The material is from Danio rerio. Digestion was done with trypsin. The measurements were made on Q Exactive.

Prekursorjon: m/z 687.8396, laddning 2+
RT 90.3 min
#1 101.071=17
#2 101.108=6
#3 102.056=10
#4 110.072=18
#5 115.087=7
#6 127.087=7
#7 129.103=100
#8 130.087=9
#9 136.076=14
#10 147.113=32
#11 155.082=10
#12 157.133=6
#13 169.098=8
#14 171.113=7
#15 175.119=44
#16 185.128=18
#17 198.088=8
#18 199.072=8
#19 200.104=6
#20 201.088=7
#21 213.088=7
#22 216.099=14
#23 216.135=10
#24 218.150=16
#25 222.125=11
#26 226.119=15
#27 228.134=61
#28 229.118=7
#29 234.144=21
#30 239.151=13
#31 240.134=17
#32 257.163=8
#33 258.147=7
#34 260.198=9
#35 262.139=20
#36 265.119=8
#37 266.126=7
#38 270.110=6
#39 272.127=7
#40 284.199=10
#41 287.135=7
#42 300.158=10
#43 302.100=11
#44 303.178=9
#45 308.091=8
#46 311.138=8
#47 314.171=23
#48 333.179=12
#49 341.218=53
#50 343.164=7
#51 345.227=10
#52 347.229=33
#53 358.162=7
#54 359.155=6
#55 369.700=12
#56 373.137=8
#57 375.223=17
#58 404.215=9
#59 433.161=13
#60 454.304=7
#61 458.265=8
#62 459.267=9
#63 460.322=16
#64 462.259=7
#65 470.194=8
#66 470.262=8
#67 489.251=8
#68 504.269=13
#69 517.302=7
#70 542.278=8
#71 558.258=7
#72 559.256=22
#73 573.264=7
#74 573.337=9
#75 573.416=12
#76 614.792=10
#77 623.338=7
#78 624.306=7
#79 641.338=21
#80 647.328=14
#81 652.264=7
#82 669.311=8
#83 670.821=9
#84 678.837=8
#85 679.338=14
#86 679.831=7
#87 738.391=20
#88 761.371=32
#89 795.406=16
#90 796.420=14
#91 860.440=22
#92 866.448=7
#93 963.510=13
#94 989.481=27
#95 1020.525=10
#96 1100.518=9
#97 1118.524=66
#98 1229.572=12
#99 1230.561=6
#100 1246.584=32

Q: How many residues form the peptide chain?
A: Number of residues: 11.

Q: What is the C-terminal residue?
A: Residue: arginine (R).

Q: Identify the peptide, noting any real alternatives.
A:
1) KQEEVNSAWQR - 99%

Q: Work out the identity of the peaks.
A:
m/z 101.071: Q immonium
m/z 101.108: a1
m/z 102.056: E immonium
m/z 175.119: y1
m/z 239.151: b2-18
m/z 240.134: b2-17
m/z 257.163: b2
m/z 303.178: y2
m/z 343.164: internal EVN
m/z 358.162: internal EEV
m/z 614.792: y10-18^2
m/z 647.328: y5
m/z 678.837: p-18^2
m/z 761.371: y6
m/z 860.440: y7
m/z 989.481: y8
m/z 1100.518: y9-18
m/z 1118.524: y9
m/z 1246.584: y10